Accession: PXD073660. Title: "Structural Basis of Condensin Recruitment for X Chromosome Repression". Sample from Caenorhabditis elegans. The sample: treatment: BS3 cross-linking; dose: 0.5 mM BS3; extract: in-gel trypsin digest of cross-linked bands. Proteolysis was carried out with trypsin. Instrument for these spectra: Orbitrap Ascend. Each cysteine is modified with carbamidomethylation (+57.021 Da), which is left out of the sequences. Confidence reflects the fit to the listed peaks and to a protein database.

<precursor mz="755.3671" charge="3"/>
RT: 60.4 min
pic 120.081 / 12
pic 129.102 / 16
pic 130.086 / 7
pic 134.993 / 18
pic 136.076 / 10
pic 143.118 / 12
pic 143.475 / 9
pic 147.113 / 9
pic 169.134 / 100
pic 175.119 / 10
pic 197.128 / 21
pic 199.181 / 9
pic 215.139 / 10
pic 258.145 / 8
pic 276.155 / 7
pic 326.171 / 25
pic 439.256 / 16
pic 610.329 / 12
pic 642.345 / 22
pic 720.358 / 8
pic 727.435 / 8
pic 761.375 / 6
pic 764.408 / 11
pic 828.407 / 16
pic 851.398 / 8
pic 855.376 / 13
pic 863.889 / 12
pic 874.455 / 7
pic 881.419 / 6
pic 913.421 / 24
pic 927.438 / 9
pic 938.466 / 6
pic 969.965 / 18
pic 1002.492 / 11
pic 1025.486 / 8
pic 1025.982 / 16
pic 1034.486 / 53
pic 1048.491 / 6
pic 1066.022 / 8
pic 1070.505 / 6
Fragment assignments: 147.113 [y1] | 276.155 [y2] | 720.358 [y6] | 851.398 [y7] | 863.889 [y14++] | 913.421 [y15++] | 969.965 [y16++] | 1034.486 [y17++] | 197.128 [b2] | 326.171 [b3] | 439.256 [b4] | 129.102 [y1-H2O] | 130.086 [y1-NH3] | 258.145 [y2-H2O] | 855.376 [y14-NH3++] | 881.419 [y15-CH4SO++] | 1002.492 [y17-CH4SO++] | 1025.486 [y17-H2O++] | 1025.982 [y17-NH3++] | 169.134 [a2]
Top candidate: [Delta:H(2)C(2)]-AVELVQM[Oxidation]DEDKLMEAMIEK
Match confidence: speculative
Measured neutral mass: 2263.079 Da